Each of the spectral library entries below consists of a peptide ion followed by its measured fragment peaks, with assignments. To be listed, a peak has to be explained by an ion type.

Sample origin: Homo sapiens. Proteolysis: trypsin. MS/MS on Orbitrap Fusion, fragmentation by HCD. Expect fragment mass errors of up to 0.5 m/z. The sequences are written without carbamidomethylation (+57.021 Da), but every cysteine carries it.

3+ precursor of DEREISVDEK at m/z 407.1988
530.30 ... 100 (b4+)
276.15 ... 81 (y2+)
147.10 ... 74 (y1+)
391.29 ... 68 (y3+)
577.43 ... 59 (y5+)
245.16 ... 49 (b2+)
401.20 ... 35 (b3+)
ID confidence: near certain, 99%

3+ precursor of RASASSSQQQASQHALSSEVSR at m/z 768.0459
848.60 ... 100 (y8+)
762.49 ... 98 (p-H2O+++)
985.61 ... 54 (y9+)
777.46 ... 51 (y7+)
727.98 ... 41 (b14++)
849.58 ... 35 (y8+ isotope)
1317.83 ... 33 (b13+)
493.28 ... 29 (y9++)
986.54 ... 29 (y9+ isotope)
452.56 ... 28 (b9++)
664.49 ... 26 (y6+)
775.36 ... 25 (b8+)
516.34 ... 25 (b10++)
647.38 ... 24 (b7+)
551.74 ... 22 (b11++)
1200.63 ... 22 (y11+)
577.25 ... 22 (y5+)
1318.74 ... 21 (b13+ isotope)
636.66 ... 20 (y12++)
903.49 ... 20 (b9+)
820.21 ... 19 (b16++)
175.19 ... 17 (y1+)
560.35 ... 17 (b6+)
1031.38 ... 16 (b10+)
778.46 ... 15 (y7+ isotope)
1271.83 ... 15 (y12+)
1201.66 ... 15 (y11+ isotope)
971.59 ... 15 (b19++)
ID confidence: near certain, 99%

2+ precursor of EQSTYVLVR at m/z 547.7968
837.53 ... 100 (y7+)
486.38 ... 84 (y4+)
175.02 ... 79 (y1+)
274.08 ... 78 (y2+)
157.09 ... 74 (y1-H2O+)
387.27 ... 73 (y3+)
649.40 ... 67 (y5+)
240.11 ... 53 (b2-H2O+)
136.08 ... 52 (immonium Y)
750.53 ... 40 (y6+)
487.41 ... 38 (y4+ isotope)
804.31 ... 37 (b7-NH3+)
650.36 ... 34 (y5+ isotope)
370.29 ... 24 (y3-NH3+)
ID confidence: near certain, 99%